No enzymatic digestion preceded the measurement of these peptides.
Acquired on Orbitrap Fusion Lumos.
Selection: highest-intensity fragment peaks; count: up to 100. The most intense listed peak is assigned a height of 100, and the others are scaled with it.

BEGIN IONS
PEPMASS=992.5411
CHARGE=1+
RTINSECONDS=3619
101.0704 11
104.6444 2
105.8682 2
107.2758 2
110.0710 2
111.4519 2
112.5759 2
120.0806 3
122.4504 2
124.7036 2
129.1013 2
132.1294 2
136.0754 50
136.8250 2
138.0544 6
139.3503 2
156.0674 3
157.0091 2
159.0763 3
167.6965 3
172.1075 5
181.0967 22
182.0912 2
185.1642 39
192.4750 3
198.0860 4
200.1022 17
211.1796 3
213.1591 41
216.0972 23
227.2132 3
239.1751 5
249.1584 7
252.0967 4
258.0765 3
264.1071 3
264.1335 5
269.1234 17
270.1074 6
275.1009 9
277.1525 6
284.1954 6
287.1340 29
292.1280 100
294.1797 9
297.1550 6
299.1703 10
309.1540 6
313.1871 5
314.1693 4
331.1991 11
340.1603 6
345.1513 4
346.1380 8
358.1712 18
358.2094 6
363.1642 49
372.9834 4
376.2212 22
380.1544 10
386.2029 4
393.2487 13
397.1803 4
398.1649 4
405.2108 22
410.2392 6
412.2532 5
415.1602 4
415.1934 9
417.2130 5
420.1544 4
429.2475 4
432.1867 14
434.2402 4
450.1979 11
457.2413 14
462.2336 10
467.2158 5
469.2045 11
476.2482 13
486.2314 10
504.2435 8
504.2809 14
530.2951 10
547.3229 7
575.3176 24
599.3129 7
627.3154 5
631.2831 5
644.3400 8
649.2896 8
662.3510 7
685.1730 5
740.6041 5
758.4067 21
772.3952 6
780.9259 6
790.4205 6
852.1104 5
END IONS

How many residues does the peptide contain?
A total of 9 residues.

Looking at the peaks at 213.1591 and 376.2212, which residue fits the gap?
The two peaks differ by 163.0621; this matches tyrosine (Y), residue mass 163.0633.

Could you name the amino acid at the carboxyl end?
Leucine or isoleucine, symbol L/I.

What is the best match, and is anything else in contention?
{"VIYQASQAL": 0.98}

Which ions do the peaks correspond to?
{"101.07": "immonium Q", "136.08": "immonium Y", "185.16": "a2", "213.16": "b2", "269.12": "int QAS-H2O", "287.13": "int QAS", "313.19": "y3-H2O", "331.20": "y3", "358.17": "int ASQA", "363.16": "int YQA", "376.22": "b3", "405.21": "int IYQ", "415.19": "int QASQ", "450.20": "int YQAS", "476.25": "int IYQA", "504.28": "b4", "547.32": "a5", "575.32": "b5", "599.31": "y6-H2O", "644.34": "b6-H2O", "662.35": "b6", "772.40": "b7-H2O"}

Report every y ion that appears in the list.
y3.